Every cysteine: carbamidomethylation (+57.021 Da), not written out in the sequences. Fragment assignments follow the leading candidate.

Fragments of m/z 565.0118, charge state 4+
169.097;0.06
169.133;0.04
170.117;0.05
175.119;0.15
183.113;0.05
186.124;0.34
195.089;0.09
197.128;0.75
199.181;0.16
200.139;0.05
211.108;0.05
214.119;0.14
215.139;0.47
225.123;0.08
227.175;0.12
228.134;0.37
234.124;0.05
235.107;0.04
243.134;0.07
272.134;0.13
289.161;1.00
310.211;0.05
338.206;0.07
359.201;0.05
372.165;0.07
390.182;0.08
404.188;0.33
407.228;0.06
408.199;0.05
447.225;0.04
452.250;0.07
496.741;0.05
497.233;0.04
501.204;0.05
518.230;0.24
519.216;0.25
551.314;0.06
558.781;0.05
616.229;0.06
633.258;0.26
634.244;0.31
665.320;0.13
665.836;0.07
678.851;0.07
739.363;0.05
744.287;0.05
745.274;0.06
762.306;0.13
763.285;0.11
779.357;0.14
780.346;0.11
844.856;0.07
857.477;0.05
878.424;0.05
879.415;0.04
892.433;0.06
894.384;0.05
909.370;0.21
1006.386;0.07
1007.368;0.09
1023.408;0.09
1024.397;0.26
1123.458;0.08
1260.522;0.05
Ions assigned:
| m/z | ion |
|---|---|
| 175.12 | y1 |
| 289.16 | y2 |
| 404.19 | y3 |
| 518.23 | y4 |
| 633.26 | y5 |
| 762.31 | y6 |
| 909.37 | y7 |
| 1024.40 | y8 |
| 1123.46 | y9 |
| 1260.52 | y10 |
| 844.86 | y14 2+ |
| 894.38 | y15 2+ |
| 243.13 | b2 |
| 272.13 | y2-NH3 |
| 501.20 | y4-NH3 |
| 616.23 | y5-NH3 |
| 744.29 | y6-H2O |
| 745.27 | y6-NH3 |
| 1006.39 | y8-H2O |
| 1007.37 | y8-NH3 |
| 225.12 | b2-H2O |
| 338.21 | b3-H2O |
| 452.25 | b4-H2O |
| 551.31 | b5-H2O |
| 558.78 | b10-H2O 2+ |
| 665.84 | b12-H2O 2+ |
| 739.36 | b13-H2O 2+ |
| 215.14 | a2 |
| 186.12 | NV-CO internal |
| 195.09 | GH internal |
| 199.18 | II-CO internal |
| 200.14 | IN-CO internal |
| 214.12 | NV internal |
| 227.18 | II internal |
| 228.13 | IN internal |
| 235.11 | SF internal |
| 372.17 | HSF internal |
| 408.20 | NVGH internal |
Proposed sequence: EIINVGHSFHVN[+0.9840]FEDNDNR
Confidence in the match: 98%
PTMs: deamidation on N12; Theoretical neutral mass: 2256.0196 Da; Intensity explained: 67%; Bonds covered: 13 of 18; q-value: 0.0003; Source protein: Carbonic anhydrase 1 (CA1, P00915); Species: Homo sapiens; Precursor neutral mass: 2256.018 Da; Order not shown by the fragments: E1-I2, I3-N4, G6-F9

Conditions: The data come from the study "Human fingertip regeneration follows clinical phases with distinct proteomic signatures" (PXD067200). The sample comes from Homo sapiens. Digestion of the proteins employed trypsin. Analysis was carried out on Q Exactive HF.